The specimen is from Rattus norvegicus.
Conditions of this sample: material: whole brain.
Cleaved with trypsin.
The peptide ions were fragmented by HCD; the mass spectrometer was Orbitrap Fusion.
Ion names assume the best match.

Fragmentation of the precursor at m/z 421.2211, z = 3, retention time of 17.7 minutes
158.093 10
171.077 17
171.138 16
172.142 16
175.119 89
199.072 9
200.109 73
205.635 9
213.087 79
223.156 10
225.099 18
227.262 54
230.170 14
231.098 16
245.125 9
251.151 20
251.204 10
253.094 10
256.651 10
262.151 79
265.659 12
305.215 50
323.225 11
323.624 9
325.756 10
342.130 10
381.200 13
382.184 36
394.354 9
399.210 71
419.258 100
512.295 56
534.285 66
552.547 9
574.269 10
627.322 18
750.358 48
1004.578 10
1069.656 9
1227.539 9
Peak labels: 175.12 y1, 262.15 y2, 399.21 y3, 200.11 y3++, 512.30 y4, 256.65 y4++, 627.32 y5, 419.26 b1, 534.29 b2, 750.36 b4, 158.09 y1-NH3, 245.13 y2-NH3, 381.20 y3-H2O, 382.18 y3-NH3, 223.16 internal LH-CO, 225.10 internal HS, 251.15 internal LH, 305.22 whole tag
Best match: (tmtpro)-NDTDLHSR (confidence 0.99)
PTMs: a TMTpro tag on the N-terminus; Molecular formula: C45[13C]7H85N15[15N]2O19; Monoisotopic mass: 1260.6383 Da; Precursor mass error: +2.5 ppm; Cleavages seen: 7 of 7; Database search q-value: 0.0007; Protein match: AP-5 complex subunit mu-1 (Ap5m1, Q499N2); Residues: 148-155; Protein's organism: Rattus norvegicus; Observed mass: 1260.641 Da; Residues the ladder does not order: none